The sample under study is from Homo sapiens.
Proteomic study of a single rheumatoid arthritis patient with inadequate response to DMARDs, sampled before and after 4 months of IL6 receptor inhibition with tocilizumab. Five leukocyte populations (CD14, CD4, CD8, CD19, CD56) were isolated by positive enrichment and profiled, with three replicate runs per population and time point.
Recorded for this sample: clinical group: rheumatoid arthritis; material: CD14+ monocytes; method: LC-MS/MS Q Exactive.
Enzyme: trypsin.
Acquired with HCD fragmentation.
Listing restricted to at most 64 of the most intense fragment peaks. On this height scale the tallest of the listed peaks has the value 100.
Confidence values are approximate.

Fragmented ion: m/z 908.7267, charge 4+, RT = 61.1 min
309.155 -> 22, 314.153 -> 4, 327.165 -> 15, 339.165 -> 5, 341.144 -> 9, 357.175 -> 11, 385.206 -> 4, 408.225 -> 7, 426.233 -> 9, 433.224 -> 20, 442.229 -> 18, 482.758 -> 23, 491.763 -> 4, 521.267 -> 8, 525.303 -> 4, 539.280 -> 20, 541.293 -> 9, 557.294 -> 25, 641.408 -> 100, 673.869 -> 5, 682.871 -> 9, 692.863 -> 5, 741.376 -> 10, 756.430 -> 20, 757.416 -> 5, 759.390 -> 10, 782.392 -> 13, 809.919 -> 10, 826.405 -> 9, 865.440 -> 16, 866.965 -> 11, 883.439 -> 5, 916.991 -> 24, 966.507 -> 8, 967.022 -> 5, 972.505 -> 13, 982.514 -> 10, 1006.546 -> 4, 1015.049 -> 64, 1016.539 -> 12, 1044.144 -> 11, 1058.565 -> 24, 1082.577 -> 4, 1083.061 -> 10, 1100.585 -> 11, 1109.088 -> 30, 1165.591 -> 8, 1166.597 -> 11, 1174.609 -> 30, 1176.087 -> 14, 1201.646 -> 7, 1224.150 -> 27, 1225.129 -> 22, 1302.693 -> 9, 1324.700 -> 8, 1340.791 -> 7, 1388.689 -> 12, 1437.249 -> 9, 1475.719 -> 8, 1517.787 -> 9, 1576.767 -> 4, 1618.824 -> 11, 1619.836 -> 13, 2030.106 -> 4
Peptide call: TTPSATSLPQTVVMTSPVTLTSQTTKTDDPQLKR isolated at M+1 (prob. 90%)
Chemical formula: C154H264N42O56S
Matched intensity: 63%
Protein's organism: Homo sapiens
Measured neutral mass: 3630.878 Da (M+1 peak)
Order not fixed by the main ion series: T1-L8, P9-V12, T19-L20, S22-Q23, T27-D28, P30-R34
Fragment assignments:
  641.408 y5
  1015.049 y18(2+)
  1109.088 y20(2+)
  1174.609 y21(2+)
  1224.150 y22(2+)
  557.294 int(PSATSL)
  916.991 y16(2+)
  1058.565 y19(2+)
  309.155 int(PQT-H2O)
  756.430 y6
  327.165 int(PQT)
  972.505 y8
  1619.836 y14 isotope
  1166.597 b12-H2O
  1618.824 y14
  357.175 int(TPSA)
  1100.585 y9
  741.376 b8-H2O
  809.919 y14(2+)
  759.390 b8
  1517.787 y13
  1302.693 y11
  341.144 int(DPQ)
  426.233 int(SLPQ)
  966.507 y17(2+)
  1165.591 y21-H2O(2+)
  1201.646 y10
  1082.577 y9-H2O
  525.303 int(PQTVV)
  1006.546 y18-NH3(2+)
  385.206 int(TSPV)